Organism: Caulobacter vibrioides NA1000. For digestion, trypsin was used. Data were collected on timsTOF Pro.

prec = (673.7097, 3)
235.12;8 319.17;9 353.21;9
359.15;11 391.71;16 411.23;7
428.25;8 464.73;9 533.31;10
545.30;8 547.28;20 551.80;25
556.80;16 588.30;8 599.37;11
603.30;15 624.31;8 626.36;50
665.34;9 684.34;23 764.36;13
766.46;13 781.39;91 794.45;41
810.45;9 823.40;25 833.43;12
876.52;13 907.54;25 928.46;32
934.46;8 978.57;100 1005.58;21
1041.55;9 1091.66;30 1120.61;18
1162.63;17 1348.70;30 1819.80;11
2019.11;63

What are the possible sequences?
1. ARDLGIPAIAIFPHIDGSR (confidence 0.99)

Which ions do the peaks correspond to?
319.17 (y3) | 547.28 (y5) | 684.34 (y6) | 781.39 (y7) | 928.46 (y8) | 464.73 (y8++) | 1041.55 (y9) | 556.80 (y10++) | 626.36 (b6) | 794.45 (b8) | 907.54 (b9) | 978.57 (b10) | 1091.66 (b11) | 764.36 (y7-NH3) | 766.46 (a8) | 2019.11 (parent) | 235.12 (PH internal) | 353.21 (PAIA internal)